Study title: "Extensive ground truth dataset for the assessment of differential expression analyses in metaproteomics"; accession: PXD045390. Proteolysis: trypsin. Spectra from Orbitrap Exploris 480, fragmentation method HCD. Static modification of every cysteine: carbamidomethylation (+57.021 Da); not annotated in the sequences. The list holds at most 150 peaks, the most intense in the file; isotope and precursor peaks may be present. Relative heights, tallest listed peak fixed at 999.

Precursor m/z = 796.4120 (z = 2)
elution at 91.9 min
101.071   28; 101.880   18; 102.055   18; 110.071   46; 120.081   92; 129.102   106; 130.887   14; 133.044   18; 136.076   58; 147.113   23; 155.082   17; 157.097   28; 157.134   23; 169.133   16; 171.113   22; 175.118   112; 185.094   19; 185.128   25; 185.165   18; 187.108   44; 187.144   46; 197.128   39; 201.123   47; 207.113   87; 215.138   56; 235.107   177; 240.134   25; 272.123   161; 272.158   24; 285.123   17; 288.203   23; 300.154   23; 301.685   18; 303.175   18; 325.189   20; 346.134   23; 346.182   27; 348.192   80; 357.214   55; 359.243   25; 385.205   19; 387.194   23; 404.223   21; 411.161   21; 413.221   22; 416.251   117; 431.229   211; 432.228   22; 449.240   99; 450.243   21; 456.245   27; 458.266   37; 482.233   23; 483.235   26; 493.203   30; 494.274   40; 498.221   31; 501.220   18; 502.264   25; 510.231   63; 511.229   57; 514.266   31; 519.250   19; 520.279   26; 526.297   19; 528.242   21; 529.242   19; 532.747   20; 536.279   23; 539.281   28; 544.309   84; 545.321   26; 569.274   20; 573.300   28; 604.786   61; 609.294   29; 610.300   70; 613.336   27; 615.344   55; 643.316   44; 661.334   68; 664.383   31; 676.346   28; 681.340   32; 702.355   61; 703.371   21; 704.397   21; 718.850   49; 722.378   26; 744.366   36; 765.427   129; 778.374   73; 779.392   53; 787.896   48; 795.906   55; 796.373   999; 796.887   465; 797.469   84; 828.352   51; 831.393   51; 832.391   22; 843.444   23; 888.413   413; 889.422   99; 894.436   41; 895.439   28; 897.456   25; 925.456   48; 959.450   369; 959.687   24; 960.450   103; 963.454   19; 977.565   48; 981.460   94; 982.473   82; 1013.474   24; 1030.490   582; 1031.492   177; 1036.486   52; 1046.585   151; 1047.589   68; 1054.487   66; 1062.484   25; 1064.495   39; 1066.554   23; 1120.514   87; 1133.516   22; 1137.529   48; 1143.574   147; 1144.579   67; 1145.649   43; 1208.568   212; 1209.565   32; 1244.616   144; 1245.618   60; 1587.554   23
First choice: SFLTIAAGENNDAIR
Estimated probability: 0.99
Mass error: +5.8 ppm
Observed mass: 1590.809 Da
Order not shown by the fragments: S1-F2, N10-D12
Fragment matches: 102.055 (imm. E) | 120.081 (imm. F) | 157.134 (internal-IA-CO) | 175.118 (y1) | 185.128 (internal-IA) | 187.144 (internal-LT-CO) | 197.128 (internal-LT-H2O) | 207.113 (a2) | 215.138 (internal-LT) | 235.107 (b2) | 288.203 (y2) | 300.154 (internal-DAI) | 348.192 (b3) | 357.214 (internal-TIAA) | 359.243 (y3) | 431.229 (b4-H2O) | 432.228 (b4-H2O 13C) | 449.240 (b4) | 450.243 (b4 13C) | 544.309 (b5-H2O) | 615.344 (b6-H2O) | 702.355 (y6) | 704.397 (b7) | 787.896 (parent-NH3^2+) | 831.393 (y7) | 832.391 (y7 13C) | 888.413 (y8) | 889.422 (y8 13C) | 959.450 (y9) | 960.450 (y9 13C) | 1030.490 (y10) | 1031.492 (y10 13C) | 1143.574 (y11) | 1144.579 (y11 13C) | 1244.616 (y12) | 1245.618 (y12 13C)